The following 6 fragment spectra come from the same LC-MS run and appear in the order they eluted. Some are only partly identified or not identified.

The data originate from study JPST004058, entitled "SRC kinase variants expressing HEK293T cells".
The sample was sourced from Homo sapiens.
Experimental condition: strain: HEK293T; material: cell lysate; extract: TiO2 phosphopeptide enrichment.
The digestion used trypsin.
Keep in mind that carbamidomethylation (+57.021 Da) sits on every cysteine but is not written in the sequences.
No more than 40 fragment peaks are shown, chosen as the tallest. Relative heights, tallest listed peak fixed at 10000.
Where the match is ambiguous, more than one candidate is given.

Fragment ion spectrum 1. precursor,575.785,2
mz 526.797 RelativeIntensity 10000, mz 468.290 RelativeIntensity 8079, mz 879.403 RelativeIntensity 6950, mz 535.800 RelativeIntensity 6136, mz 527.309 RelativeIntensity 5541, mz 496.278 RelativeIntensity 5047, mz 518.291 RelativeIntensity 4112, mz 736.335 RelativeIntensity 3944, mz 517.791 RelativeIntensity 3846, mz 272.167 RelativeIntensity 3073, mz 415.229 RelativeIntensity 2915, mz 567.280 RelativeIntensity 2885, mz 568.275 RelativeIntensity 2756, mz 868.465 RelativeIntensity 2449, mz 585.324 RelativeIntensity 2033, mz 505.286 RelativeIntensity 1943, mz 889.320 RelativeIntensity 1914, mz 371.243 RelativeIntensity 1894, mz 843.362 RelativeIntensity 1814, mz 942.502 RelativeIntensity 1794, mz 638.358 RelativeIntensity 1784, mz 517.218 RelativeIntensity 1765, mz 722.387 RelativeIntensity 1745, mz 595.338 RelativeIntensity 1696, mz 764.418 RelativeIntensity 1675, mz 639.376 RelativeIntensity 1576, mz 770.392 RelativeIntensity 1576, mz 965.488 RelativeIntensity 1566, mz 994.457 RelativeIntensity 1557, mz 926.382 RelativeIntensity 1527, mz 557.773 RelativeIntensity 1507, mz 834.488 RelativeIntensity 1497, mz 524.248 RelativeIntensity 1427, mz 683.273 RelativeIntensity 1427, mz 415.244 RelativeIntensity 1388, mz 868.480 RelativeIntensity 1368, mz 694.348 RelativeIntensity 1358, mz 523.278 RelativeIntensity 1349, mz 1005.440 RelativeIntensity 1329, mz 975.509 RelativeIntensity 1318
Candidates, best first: {"KGTQTS(ph)PVPR": "likely, 80%", "KGTQT(ph)SPVPR": "unlikely, 10%"}
The fragments leave the site open.
Taxon: Homo sapiens
Fragment ions, taking the likeliest candidate:
mz 526.797 RelativeIntensity 10000 annotation p-H3PO4^2+, mz 468.290 RelativeIntensity 8079 annotation y4, mz 879.403 RelativeIntensity 6950 annotation ?, mz 535.800 RelativeIntensity 6136 annotation ?, mz 527.309 RelativeIntensity 5541 annotation ?, mz 496.278 RelativeIntensity 5047 annotation ?, mz 518.291 RelativeIntensity 4112 annotation ?, mz 736.335 RelativeIntensity 3944 annotation y6, mz 517.791 RelativeIntensity 3846 annotation ?, mz 272.167 RelativeIntensity 3073 annotation y2, mz 415.229 RelativeIntensity 2915 annotation b4, mz 567.280 RelativeIntensity 2885 annotation ?, mz 568.275 RelativeIntensity 2756 annotation ?, mz 868.465 RelativeIntensity 2449 annotation ?, mz 585.324 RelativeIntensity 2033 annotation ?, mz 505.286 RelativeIntensity 1943 annotation ?, mz 889.320 RelativeIntensity 1914 annotation ?, mz 371.243 RelativeIntensity 1894 annotation y3, mz 843.362 RelativeIntensity 1814 annotation ?, mz 942.502 RelativeIntensity 1794 annotation ?, mz 638.358 RelativeIntensity 1784 annotation y6-H3PO4, mz 517.218 RelativeIntensity 1765 annotation ?, mz 722.387 RelativeIntensity 1745 annotation ?, mz 595.338 RelativeIntensity 1696 annotation ?, mz 764.418 RelativeIntensity 1675 annotation ?, mz 639.376 RelativeIntensity 1576 annotation ?, mz 770.392 RelativeIntensity 1576 annotation ?, mz 965.488 RelativeIntensity 1566 annotation ?, mz 994.457 RelativeIntensity 1557 annotation ?, mz 926.382 RelativeIntensity 1527 annotation ?, mz 557.773 RelativeIntensity 1507 annotation ?, mz 834.488 RelativeIntensity 1497 annotation ?, mz 524.248 RelativeIntensity 1427 annotation ?, mz 683.273 RelativeIntensity 1427 annotation b6, mz 415.244 RelativeIntensity 1388 annotation ?, mz 868.480 RelativeIntensity 1368 annotation ?, mz 694.348 RelativeIntensity 1358 annotation ?, mz 523.278 RelativeIntensity 1349 annotation ?, mz 1005.440 RelativeIntensity 1329 annotation y9-NH3, mz 975.509 RelativeIntensity 1318 annotation ?

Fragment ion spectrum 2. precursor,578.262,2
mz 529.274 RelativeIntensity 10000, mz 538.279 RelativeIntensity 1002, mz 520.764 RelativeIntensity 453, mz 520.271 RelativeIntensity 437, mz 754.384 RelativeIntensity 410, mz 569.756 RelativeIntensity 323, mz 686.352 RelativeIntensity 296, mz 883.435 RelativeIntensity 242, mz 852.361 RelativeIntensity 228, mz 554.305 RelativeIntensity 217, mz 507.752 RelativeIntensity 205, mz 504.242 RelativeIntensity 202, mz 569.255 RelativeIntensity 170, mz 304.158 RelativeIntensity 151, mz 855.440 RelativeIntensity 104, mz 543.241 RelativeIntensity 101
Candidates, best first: {"AGSRLS(ph)AEER": "likely, 65%", "AGS(ph)RLSAEER": "unlikely, 20%"}
The fragments leave the site open.
Taxon: Homo sapiens
Fragment ions, taking the likeliest candidate:
mz 529.274 RelativeIntensity 10000 annotation p-H3PO4^2+, mz 538.279 RelativeIntensity 1002 annotation ?, mz 520.764 RelativeIntensity 453 annotation ?, mz 520.271 RelativeIntensity 437 annotation ?, mz 754.384 RelativeIntensity 410 annotation b8-H3PO4, mz 569.756 RelativeIntensity 323 annotation p-NH3^2+, mz 686.352 RelativeIntensity 296 annotation y6-H3PO4, mz 883.435 RelativeIntensity 242 annotation b9-H3PO4, mz 852.361 RelativeIntensity 228 annotation b8, mz 554.305 RelativeIntensity 217 annotation b6-H3PO4, mz 507.752 RelativeIntensity 205 annotation ?, mz 504.242 RelativeIntensity 202 annotation y4, mz 569.255 RelativeIntensity 170 annotation p-H2O^2+, mz 304.158 RelativeIntensity 151 annotation y2, mz 855.440 RelativeIntensity 104 annotation ?, mz 543.241 RelativeIntensity 101 annotation ?

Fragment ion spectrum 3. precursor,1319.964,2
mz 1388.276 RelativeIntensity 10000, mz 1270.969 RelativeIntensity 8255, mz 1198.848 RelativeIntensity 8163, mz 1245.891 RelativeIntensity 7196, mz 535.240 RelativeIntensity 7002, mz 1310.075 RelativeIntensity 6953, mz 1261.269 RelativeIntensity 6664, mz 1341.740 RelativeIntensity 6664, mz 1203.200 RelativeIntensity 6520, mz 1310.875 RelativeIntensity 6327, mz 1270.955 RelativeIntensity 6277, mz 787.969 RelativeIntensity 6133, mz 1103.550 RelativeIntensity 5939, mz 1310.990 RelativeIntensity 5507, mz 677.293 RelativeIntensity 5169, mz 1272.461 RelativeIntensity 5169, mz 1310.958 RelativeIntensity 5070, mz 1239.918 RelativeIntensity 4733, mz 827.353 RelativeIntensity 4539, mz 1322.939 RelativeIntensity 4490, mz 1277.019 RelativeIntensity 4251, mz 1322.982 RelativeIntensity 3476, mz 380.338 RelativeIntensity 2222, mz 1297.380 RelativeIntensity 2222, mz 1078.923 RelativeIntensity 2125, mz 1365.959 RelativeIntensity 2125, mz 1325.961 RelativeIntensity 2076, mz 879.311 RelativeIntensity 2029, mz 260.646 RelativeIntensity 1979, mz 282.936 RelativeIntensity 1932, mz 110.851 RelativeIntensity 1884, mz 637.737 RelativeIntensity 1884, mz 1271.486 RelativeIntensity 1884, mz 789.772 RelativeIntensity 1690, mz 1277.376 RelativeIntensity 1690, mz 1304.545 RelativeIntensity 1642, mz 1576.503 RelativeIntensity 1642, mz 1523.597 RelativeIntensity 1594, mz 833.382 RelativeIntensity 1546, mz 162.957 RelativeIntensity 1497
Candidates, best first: {"KETWDTAEEDSGTDS(ph)EY(ph)DESGK": "unlikely, 15%", "KETWDTAEEDS(ph)GTDS(ph)EYDESGK": "unlikely, 10%", "KETWDTAEEDS(ph)GTDSEY(ph)DESGK": "unlikely, 10%"}
The fragments leave the site open.
Fragment ions, taking the likeliest candidate:
mz 1388.276 RelativeIntensity 10000 annotation ?, mz 1270.969 RelativeIntensity 8255 annotation p-H3PO4^2+, mz 1198.848 RelativeIntensity 8163 annotation ?, mz 1245.891 RelativeIntensity 7196 annotation ?, mz 535.240 RelativeIntensity 7002 annotation y5, mz 1310.075 RelativeIntensity 6953 annotation ?, mz 1261.269 RelativeIntensity 6664 annotation ?, mz 1341.740 RelativeIntensity 6664 annotation ?, mz 1203.200 RelativeIntensity 6520 annotation ?, mz 1310.875 RelativeIntensity 6327 annotation ?, mz 1270.955 RelativeIntensity 6277 annotation ?, mz 787.969 RelativeIntensity 6133 annotation ?, mz 1103.550 RelativeIntensity 5939 annotation ?, mz 1310.990 RelativeIntensity 5507 annotation ?, mz 677.293 RelativeIntensity 5169 annotation ?, mz 1272.461 RelativeIntensity 5169 annotation ?, mz 1310.958 RelativeIntensity 5070 annotation p-H2O^2+, mz 1239.918 RelativeIntensity 4733 annotation ?, mz 827.353 RelativeIntensity 4539 annotation ?, mz 1322.939 RelativeIntensity 4490 annotation ?, mz 1277.019 RelativeIntensity 4251 annotation ?, mz 1322.982 RelativeIntensity 3476 annotation ?, mz 380.338 RelativeIntensity 2222 annotation ?, mz 1297.380 RelativeIntensity 2222 annotation ?, mz 1078.923 RelativeIntensity 2125 annotation ?, mz 1365.959 RelativeIntensity 2125 annotation ?, mz 1325.961 RelativeIntensity 2076 annotation ?, mz 879.311 RelativeIntensity 2029 annotation ?, mz 260.646 RelativeIntensity 1979 annotation ?, mz 282.936 RelativeIntensity 1932 annotation ?, mz 110.851 RelativeIntensity 1884 annotation ?, mz 637.737 RelativeIntensity 1884 annotation ?, mz 1271.486 RelativeIntensity 1884 annotation ?, mz 789.772 RelativeIntensity 1690 annotation ?, mz 1277.376 RelativeIntensity 1690 annotation ?, mz 1304.545 RelativeIntensity 1642 annotation ?, mz 1576.503 RelativeIntensity 1642 annotation ?, mz 1523.597 RelativeIntensity 1594 annotation ?, mz 833.382 RelativeIntensity 1546 annotation ?, mz 162.957 RelativeIntensity 1497 annotation ?

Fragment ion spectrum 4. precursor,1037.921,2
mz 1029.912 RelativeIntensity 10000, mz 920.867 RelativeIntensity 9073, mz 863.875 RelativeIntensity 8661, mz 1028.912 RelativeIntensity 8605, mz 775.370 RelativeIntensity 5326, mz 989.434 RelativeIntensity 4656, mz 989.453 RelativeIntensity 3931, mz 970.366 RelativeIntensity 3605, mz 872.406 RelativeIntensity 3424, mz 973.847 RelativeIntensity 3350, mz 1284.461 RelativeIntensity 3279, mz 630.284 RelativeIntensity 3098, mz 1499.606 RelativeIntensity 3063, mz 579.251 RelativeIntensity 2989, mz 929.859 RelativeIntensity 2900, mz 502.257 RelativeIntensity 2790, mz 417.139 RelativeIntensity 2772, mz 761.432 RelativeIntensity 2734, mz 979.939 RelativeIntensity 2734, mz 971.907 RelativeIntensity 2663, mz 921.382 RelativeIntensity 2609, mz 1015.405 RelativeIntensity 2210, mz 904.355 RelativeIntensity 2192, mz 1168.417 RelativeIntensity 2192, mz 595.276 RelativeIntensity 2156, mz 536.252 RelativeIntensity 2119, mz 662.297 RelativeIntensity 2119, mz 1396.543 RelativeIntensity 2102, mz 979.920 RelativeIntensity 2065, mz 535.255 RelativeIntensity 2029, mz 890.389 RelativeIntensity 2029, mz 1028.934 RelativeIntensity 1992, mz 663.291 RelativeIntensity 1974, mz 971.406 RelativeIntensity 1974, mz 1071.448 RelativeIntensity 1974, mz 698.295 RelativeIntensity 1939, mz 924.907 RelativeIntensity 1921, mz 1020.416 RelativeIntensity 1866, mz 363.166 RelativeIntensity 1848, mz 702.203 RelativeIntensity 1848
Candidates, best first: {"AYQDTTLNSSS(ph)EYCVEK": "possible, 50%", "AYQDTTLNSS(ph)SEYCVEK": "unlikely, 15%", "AYQDTTLNS(ph)SSEYCVEK": "unlikely, 10%", "AYQDTTLNSSSEY(ph)CVEK": "unlikely, 10%"}
The fragments leave the site open.
Taxon: Homo sapiens
Fragment ions, taking the likeliest candidate:
mz 1029.912 RelativeIntensity 10000 annotation ?, mz 920.867 RelativeIntensity 9073 annotation y15^2+, mz 863.875 RelativeIntensity 8661 annotation ?, mz 1028.912 RelativeIntensity 8605 annotation p-H2O^2+, mz 775.370 RelativeIntensity 5326 annotation b7-H2O, mz 989.434 RelativeIntensity 4656 annotation ?, mz 989.453 RelativeIntensity 3931 annotation ?, mz 970.366 RelativeIntensity 3605 annotation ?, mz 872.406 RelativeIntensity 3424 annotation ?, mz 973.847 RelativeIntensity 3350 annotation ?, mz 1284.461 RelativeIntensity 3279 annotation ?, mz 630.284 RelativeIntensity 3098 annotation ?, mz 1499.606 RelativeIntensity 3063 annotation ?, mz 579.251 RelativeIntensity 2989 annotation b5, mz 929.859 RelativeIntensity 2900 annotation ?, mz 502.257 RelativeIntensity 2790 annotation ?, mz 417.139 RelativeIntensity 2772 annotation ?, mz 761.432 RelativeIntensity 2734 annotation ?, mz 979.939 RelativeIntensity 2734 annotation ?, mz 971.907 RelativeIntensity 2663 annotation ?, mz 921.382 RelativeIntensity 2609 annotation ?, mz 1015.405 RelativeIntensity 2210 annotation ?, mz 904.355 RelativeIntensity 2192 annotation ?, mz 1168.417 RelativeIntensity 2192 annotation y9, mz 595.276 RelativeIntensity 2156 annotation ?, mz 536.252 RelativeIntensity 2119 annotation ?, mz 662.297 RelativeIntensity 2119 annotation ?, mz 1396.543 RelativeIntensity 2102 annotation ?, mz 979.920 RelativeIntensity 2065 annotation ?, mz 535.255 RelativeIntensity 2029 annotation y4, mz 890.389 RelativeIntensity 2029 annotation b8-NH3, mz 1028.934 RelativeIntensity 1992 annotation ?, mz 663.291 RelativeIntensity 1974 annotation ?, mz 971.406 RelativeIntensity 1974 annotation ?, mz 1071.448 RelativeIntensity 1974 annotation ?, mz 698.295 RelativeIntensity 1939 annotation ?, mz 924.907 RelativeIntensity 1921 annotation ?, mz 1020.416 RelativeIntensity 1866 annotation ?, mz 363.166 RelativeIntensity 1848 annotation b3, mz 702.203 RelativeIntensity 1848 annotation ?

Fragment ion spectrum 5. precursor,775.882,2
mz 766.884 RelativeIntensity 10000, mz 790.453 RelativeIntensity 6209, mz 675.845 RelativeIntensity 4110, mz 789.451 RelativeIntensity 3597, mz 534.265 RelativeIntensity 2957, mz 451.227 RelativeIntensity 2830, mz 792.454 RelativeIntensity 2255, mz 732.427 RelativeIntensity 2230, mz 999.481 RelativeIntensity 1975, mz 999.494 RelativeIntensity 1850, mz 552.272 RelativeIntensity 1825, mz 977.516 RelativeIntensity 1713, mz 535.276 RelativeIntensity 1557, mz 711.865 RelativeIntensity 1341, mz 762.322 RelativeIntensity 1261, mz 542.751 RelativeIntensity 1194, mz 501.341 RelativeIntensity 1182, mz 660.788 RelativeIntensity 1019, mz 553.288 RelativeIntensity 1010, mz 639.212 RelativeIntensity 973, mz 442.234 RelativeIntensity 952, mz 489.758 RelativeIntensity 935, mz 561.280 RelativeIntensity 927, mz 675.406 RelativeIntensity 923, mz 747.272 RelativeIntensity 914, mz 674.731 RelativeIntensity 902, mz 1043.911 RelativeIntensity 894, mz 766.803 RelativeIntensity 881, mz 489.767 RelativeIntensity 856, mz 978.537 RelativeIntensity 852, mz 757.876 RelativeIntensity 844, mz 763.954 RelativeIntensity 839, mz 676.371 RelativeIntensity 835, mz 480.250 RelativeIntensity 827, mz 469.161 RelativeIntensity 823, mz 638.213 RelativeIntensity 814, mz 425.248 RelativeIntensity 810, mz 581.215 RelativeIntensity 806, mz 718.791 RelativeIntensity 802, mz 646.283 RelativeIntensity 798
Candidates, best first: {"EAHLTPY(ph)SLQAIK": "likely, 80%", "EAHLTPYS(ph)LQAIK": "unlikely, 5%"}
The fragments leave the site open.
Taxon: Homo sapiens
Fragment ions, taking the likeliest candidate:
mz 766.884 RelativeIntensity 10000 annotation p-H2O^2+, mz 790.453 RelativeIntensity 6209 annotation ?, mz 675.845 RelativeIntensity 4110 annotation y11^2+, mz 789.451 RelativeIntensity 3597 annotation ?, mz 534.265 RelativeIntensity 2957 annotation b5-H2O, mz 451.227 RelativeIntensity 2830 annotation b4, mz 792.454 RelativeIntensity 2255 annotation ?, mz 732.427 RelativeIntensity 2230 annotation ?, mz 999.481 RelativeIntensity 1975 annotation ?, mz 999.494 RelativeIntensity 1850 annotation y8, mz 552.272 RelativeIntensity 1825 annotation b5, mz 977.516 RelativeIntensity 1713 annotation ?, mz 535.276 RelativeIntensity 1557 annotation ?, mz 711.865 RelativeIntensity 1341 annotation ?, mz 762.322 RelativeIntensity 1261 annotation ?, mz 542.751 RelativeIntensity 1194 annotation ?, mz 501.341 RelativeIntensity 1182 annotation ?, mz 660.788 RelativeIntensity 1019 annotation ?, mz 553.288 RelativeIntensity 1010 annotation ?, mz 639.212 RelativeIntensity 973 annotation ?, mz 442.234 RelativeIntensity 952 annotation ?, mz 489.758 RelativeIntensity 935 annotation ?, mz 561.280 RelativeIntensity 927 annotation ?, mz 675.406 RelativeIntensity 923 annotation ?, mz 747.272 RelativeIntensity 914 annotation ?, mz 674.731 RelativeIntensity 902 annotation ?, mz 1043.911 RelativeIntensity 894 annotation ?, mz 766.803 RelativeIntensity 881 annotation ?, mz 489.767 RelativeIntensity 856 annotation ?, mz 978.537 RelativeIntensity 852 annotation ?, mz 757.876 RelativeIntensity 844 annotation ?, mz 763.954 RelativeIntensity 839 annotation ?, mz 676.371 RelativeIntensity 835 annotation ?, mz 480.250 RelativeIntensity 827 annotation ?, mz 469.161 RelativeIntensity 823 annotation ?, mz 638.213 RelativeIntensity 814 annotation ?, mz 425.248 RelativeIntensity 810 annotation ?, mz 581.215 RelativeIntensity 806 annotation ?, mz 718.791 RelativeIntensity 802 annotation ?, mz 646.283 RelativeIntensity 798 annotation b11^2+

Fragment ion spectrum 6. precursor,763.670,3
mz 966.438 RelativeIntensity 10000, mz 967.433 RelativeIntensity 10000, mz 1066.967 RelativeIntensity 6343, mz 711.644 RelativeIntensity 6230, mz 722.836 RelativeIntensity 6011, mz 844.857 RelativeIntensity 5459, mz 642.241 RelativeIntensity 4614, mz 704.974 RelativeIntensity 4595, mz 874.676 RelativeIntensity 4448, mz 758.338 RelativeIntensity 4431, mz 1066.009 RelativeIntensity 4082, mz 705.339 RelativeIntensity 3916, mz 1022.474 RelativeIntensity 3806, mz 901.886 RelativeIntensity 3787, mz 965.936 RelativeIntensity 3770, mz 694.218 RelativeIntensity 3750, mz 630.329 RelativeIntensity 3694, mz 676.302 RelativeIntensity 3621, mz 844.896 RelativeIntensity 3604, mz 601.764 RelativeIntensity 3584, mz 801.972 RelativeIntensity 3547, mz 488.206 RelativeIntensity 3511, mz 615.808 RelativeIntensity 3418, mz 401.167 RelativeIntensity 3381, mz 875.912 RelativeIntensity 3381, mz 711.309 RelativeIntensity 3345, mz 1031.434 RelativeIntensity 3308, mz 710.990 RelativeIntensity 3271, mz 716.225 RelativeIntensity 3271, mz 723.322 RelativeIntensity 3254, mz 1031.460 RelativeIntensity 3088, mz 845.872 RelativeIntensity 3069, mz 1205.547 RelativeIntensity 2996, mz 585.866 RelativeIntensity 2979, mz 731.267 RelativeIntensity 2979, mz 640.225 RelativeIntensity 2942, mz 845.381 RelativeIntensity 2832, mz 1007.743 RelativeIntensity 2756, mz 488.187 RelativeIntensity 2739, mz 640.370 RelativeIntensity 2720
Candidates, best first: {"SAAEELDEEIPVSSHY(ph)FASK": "probable, 85%"}
Formula: C97H146N23O39P
Taxon: Homo sapiens
Order not fixed by the main ion series: S1-A2, A3-E4, D7-E8, E9-I10, P11-K20
Fragment ions:
mz 966.438 RelativeIntensity 10000 annotation ?, mz 967.433 RelativeIntensity 10000 annotation ?, mz 1066.967 RelativeIntensity 6343 annotation ?, mz 711.644 RelativeIntensity 6230 annotation ?, mz 722.836 RelativeIntensity 6011 annotation y12^2+, mz 844.857 RelativeIntensity 5459 annotation y14^2+, mz 642.241 RelativeIntensity 4614 annotation ?, mz 704.974 RelativeIntensity 4595 annotation ?, mz 874.676 RelativeIntensity 4448 annotation ?, mz 758.338 RelativeIntensity 4431 annotation ?, mz 1066.009 RelativeIntensity 4082 annotation ?, mz 705.339 RelativeIntensity 3916 annotation ?, mz 1022.474 RelativeIntensity 3806 annotation ?, mz 901.886 RelativeIntensity 3787 annotation ?, mz 965.936 RelativeIntensity 3770 annotation y16^2+, mz 694.218 RelativeIntensity 3750 annotation ?, mz 630.329 RelativeIntensity 3694 annotation ?, mz 676.302 RelativeIntensity 3621 annotation ?, mz 844.896 RelativeIntensity 3604 annotation ?, mz 601.764 RelativeIntensity 3584 annotation y10^2+, mz 801.972 RelativeIntensity 3547 annotation ?, mz 488.206 RelativeIntensity 3511 annotation b5, mz 615.808 RelativeIntensity 3418 annotation ?, mz 401.167 RelativeIntensity 3381 annotation ?, mz 875.912 RelativeIntensity 3381 annotation ?, mz 711.309 RelativeIntensity 3345 annotation ?, mz 1031.434 RelativeIntensity 3308 annotation ?, mz 710.990 RelativeIntensity 3271 annotation y18^3+, mz 716.225 RelativeIntensity 3271 annotation ?, mz 723.322 RelativeIntensity 3254 annotation ?, mz 1031.460 RelativeIntensity 3088 annotation ?, mz 845.872 RelativeIntensity 3069 annotation ?, mz 1205.547 RelativeIntensity 2996 annotation ?, mz 585.866 RelativeIntensity 2979 annotation ?, mz 731.267 RelativeIntensity 2979 annotation ?, mz 640.225 RelativeIntensity 2942 annotation ?, mz 845.381 RelativeIntensity 2832 annotation ?, mz 1007.743 RelativeIntensity 2756 annotation ?, mz 488.187 RelativeIntensity 2739 annotation ?, mz 640.370 RelativeIntensity 2720 annotation ?